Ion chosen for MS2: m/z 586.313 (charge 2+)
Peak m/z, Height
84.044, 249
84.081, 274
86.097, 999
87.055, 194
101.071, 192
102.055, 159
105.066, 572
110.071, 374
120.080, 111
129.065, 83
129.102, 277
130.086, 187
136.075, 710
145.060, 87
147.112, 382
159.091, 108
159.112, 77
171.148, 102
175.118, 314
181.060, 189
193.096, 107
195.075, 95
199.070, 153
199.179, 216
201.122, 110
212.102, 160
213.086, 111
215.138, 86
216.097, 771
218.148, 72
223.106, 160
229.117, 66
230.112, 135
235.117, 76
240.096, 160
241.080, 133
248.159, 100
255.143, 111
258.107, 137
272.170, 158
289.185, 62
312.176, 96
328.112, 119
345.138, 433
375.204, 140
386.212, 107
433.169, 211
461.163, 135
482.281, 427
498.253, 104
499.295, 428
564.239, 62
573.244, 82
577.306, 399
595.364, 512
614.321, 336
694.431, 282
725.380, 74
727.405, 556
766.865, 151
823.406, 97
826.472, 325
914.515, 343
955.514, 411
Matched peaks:
| m/z | ion |
|---|---|
| 86.10 | imm. L/I |
| 136.08 | imm. Y |
| 595.36 | y5 |
| 482.28 | y4 |
| 577.31 | prec-H2O++ |
| 110.07 | imm. H |
| 914.52 | y8 |
| 175.12 | y1 |
| 694.43 | y6 |
| 84.04 | imm. E-H2O |
| 101.07 | a1 |
| 240.10 | b2-H2O |
| 102.06 | imm. E |
| 258.11 | b2 |
| 230.11 | a2 |
| 461.16 | b4-NH3 |
| 241.08 | b2-NH3 |
| 312.18 | y2 |
Best hit: QEGYVLGLHR
Assignment confidence: 95%
Share of listed intensity explained: 39% | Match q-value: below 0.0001 | Protein match: Fetuin B (LOC115591718, A0A671VS13) | Protein's organism: Sparus aurata | Residues the ladder does not order: Q1-E2, G3-Y4, G7-L8
Probable second peptide in the scan: SQEVLDINPR [z=2] - b2 216.10, y2 272.17, b3 345.14, y3 386.21, y4 499.30, y5 614.32, y6 727.41, y7 826.47, y8 955.51

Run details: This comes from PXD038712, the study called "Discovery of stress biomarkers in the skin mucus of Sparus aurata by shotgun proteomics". The sample was taken from Sparus aurata. The sample: material: skin mucus; treatment: hypoxia. Cleavage enzyme: trypsin. Spectra from Q Exactive.